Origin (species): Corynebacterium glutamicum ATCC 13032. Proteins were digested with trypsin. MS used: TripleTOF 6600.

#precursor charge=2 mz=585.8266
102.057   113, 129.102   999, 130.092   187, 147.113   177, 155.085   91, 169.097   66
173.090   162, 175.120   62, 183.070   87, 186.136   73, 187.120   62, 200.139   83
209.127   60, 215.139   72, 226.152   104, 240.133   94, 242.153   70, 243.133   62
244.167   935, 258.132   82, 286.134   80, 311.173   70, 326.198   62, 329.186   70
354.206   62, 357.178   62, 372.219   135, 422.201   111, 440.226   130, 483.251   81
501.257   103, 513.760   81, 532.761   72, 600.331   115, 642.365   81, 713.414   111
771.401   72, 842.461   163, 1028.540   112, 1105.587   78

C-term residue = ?
Lysine, written K.

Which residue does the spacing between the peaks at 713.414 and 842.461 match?
The spacing of 129.047 matches glutamate (E), whose residue mass is 129.043.

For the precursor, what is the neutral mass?
The m/z less the proton mass (1.00728), all multiplied by 2, is 1169.639 Da.

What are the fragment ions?
102.057 [a1], 129.102 [y1-18], 147.113 [y1], 169.097 [AP internal], 173.090 [a2], 200.139 [AK internal], 215.139 [EL-28 internal], 243.133 [EL internal], 244.167 [y2], 311.173 [b3-18], 329.186 [b3], 357.178 [VEGA internal], 372.219 [y4], 483.251 [y5-18], 501.257 [y5], 600.331 [y6], 713.414 [y7], 842.461 [y8]

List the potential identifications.
EAKELVEGAPK (high, 90%)

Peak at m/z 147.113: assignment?
m/z: 147.113 | Ion: y1 | Description: the last residue (K), charge 1+